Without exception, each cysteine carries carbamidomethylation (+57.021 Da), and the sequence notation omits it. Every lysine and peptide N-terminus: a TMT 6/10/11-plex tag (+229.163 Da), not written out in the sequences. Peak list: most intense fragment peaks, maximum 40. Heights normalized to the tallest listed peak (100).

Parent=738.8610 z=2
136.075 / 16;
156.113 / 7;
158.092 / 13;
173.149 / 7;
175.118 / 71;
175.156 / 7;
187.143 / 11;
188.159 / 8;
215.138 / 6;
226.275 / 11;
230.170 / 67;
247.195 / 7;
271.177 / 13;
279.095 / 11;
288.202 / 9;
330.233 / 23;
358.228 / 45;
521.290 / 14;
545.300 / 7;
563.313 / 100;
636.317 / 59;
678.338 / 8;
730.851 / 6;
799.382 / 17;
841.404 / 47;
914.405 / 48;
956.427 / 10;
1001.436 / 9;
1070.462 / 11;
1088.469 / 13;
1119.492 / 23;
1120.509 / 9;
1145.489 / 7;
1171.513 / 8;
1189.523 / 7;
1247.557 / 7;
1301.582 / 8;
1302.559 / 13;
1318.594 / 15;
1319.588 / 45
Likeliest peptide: QYDYDSSTIR
Posterior probability: 99%
Elemental formula: C61[13C]4H98N15[15N]O23 | Theoretical neutral mass: 1475.7095 Da | Explained intensity: 81% | Bond coverage: 9 of 9 | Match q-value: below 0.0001 | Taxon: Homo sapiens | Stretches of unproven order: none
Fragment matches: 563.313 is y5 | 175.118 is y1 | 230.170 is whole tag | 636.317 is b3 | 914.405 is b5 | 841.404 is y7 | 358.228 is b1 | 1119.492 is y9 | 330.233 is a1 | 799.382 is b4 | 136.075 is immonium Y | 521.290 is b2 | 158.092 is y1-17 | 271.177 is y2-17 | 1088.469 is b7 | 1070.462 is b7-18 | 279.095 is internal-YD | 187.143 is internal-TI-28 | 956.427 is y8 | 288.202 is y2 | 1001.436 is b6 | 1171.513 is b8-18 | 678.338 is y6 | 1189.523 is b8 | 545.300 is y5-18 | 215.138 is internal-TI

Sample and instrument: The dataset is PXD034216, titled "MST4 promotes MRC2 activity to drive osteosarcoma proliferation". Taxonomy: Homo sapiens. Sample conditions: strain: SaOS-2; material: osteosarcoma cells; tmt mix: MST4 overexpression and empty vector control, three replicates each. Enzyme: trypsin. The mass spectrometer used was Orbitrap Fusion, with HCD as the fragmentation method.